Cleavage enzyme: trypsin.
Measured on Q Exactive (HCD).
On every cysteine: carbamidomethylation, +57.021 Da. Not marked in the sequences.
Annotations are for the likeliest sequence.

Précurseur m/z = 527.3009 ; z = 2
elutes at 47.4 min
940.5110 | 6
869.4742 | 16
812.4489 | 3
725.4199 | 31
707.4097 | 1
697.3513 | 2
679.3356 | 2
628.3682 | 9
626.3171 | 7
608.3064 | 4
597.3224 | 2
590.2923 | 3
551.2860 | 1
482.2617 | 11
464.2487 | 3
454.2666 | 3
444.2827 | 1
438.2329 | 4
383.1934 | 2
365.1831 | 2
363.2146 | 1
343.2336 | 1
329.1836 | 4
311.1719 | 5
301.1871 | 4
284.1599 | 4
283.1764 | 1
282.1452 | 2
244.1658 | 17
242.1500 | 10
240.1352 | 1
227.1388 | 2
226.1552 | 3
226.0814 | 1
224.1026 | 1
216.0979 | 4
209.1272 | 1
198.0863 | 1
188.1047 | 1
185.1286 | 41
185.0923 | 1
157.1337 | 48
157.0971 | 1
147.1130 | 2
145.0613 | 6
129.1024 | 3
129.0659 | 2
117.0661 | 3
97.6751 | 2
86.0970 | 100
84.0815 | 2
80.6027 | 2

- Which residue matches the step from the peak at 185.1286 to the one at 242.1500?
  They sit 57.0214 apart, and that matches glycine (G) (residue mass 57.0215).

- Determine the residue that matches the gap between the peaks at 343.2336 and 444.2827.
  The gap is 101.0491, which matches threonine (T), residue mass 101.0477.

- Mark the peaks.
  m/z 147.1130: y1 +K
m/z 244.1658: y2 +P
m/z 343.2336: y3 +V
m/z 444.2827: y4 +T
m/z 628.3682: y6 +PS
m/z 725.4199: y7 +P
m/z 363.2146: y7++
m/z 812.4489: y8 +S
m/z 869.4742: y9 +G
m/z 940.5110: y10 +A
m/z 185.1286: b2 +LA
m/z 242.1500: b3 +G
m/z 329.1836: b4 +S
m/z 129.1024: y1-H2O
m/z 226.1552: y2-H2O
m/z 227.1388: y2-NH3
m/z 707.4097: y7-H2O
m/z 311.1719: b4-H2O
m/z 157.1337: a2
m/z 301.1871: a4
m/z 117.0661: int. GS-CO
m/z 129.0659: int. AG
m/z 145.0613: int. GS
m/z 157.0971: int. SP-CO
m/z 185.0923: int. SP
m/z 198.0863: int. AGS-H2O
m/z 216.0979: int. AGS
m/z 282.1452: int. SPP
m/z 383.1934: int. PPST
m/z 482.2617: int. PPSTV
m/z 84.0815: immonium K-NH3
m/z 86.0970: immonium L/I

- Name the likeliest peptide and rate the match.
  LAGSPPSTVPK
Assignment confidence: 99%

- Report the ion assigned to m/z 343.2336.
  m/z 343.2336 is y3: the last 3 residues (VPK), charge 1+.